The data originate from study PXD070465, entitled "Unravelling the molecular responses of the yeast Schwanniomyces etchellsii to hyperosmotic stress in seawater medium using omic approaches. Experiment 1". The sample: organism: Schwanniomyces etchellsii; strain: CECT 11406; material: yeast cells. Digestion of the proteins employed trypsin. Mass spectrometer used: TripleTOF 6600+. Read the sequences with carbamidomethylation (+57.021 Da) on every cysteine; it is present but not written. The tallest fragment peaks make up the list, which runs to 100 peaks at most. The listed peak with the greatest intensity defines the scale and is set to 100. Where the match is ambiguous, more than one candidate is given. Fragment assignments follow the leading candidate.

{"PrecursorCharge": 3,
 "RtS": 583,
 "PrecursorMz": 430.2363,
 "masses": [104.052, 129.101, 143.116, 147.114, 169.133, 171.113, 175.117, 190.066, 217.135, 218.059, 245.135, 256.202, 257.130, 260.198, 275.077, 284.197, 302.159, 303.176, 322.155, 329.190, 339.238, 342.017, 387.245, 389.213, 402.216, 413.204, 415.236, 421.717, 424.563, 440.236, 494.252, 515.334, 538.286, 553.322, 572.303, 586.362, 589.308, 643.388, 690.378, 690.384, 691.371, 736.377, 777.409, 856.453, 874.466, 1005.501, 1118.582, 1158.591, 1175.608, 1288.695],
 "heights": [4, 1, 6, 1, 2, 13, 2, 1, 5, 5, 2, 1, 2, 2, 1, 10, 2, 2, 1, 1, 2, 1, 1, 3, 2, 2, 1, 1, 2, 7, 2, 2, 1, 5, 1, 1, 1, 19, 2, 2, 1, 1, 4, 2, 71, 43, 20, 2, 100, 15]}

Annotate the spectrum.
175.12 (y1 +R), 303.18 (y2 +Q), 440.24 (y3 +H), 553.32 (y4 +I), 690.38 (y5 +H), 777.41 (y6 +S), 389.21 (y6²⁺), 874.47 (y7 +P), 1005.50 (y8 +M), 1118.58 (y9 +I), 1175.61 (y10 +G), 171.11 (b2 +IG), 284.20 (b3 +I), 415.24 (b4 +M), 736.38 (b7 +PSH), 856.45 (y7-H2O), 494.25 (y8-H2O²⁺), 1158.59 (y10-NH3), 143.12 (a2), 256.20 (a3), 424.56 (precursor-NH3³⁺), 1288.70 (precursor), 104.05 (imm. M)

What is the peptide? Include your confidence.
IGIMPSHIHQR
Match confidence: 99%

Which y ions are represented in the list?
y1, y2, y3, y4, y5, y6, y7, y8, y9 and y10.

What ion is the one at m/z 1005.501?
Identity of m/z 1005.501: y8 - the last 8 residues (MPSHIHQR), charge 1+.